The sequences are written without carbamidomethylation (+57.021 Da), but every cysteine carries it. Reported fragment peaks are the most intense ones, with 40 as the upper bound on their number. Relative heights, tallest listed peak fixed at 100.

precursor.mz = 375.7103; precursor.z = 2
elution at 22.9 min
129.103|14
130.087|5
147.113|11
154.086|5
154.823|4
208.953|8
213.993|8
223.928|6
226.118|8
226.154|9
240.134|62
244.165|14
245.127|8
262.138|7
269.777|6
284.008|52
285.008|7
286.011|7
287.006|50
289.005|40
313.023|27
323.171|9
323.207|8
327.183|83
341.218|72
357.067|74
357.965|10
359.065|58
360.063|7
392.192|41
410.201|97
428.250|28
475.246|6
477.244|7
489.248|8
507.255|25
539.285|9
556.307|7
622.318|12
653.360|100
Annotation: 653.360 -> y6, 410.201 -> b4, 327.183 -> y6²⁺, 341.218 -> y3, 392.192 -> b4-H2O, 428.250 -> y4, 507.255 -> b5, 244.165 -> y2, 129.103 -> y1-H2O, 147.113 -> y1, 323.171 -> b3, 539.285 -> y5-NH3, 226.154 -> y2-H2O, 323.207 -> y3-H2O, 226.118 -> internal PQ, 489.248 -> b5-H2O, 556.307 -> y5, 130.087 -> y1-NH3
Possible identities: {"PPQSPPK": "99%"}
Modified residues: none
Molecular formula: C34H55N9O10
Monoisotopic mass: 749.4072 Da
Mass error: -1.5 ppm
Explained intensity: 54%
Bonds covered: 6 of 6
Order not shown by the fragments: none

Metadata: The sample was obtained from Homo sapiens. MS/MS fragmentation: HCD.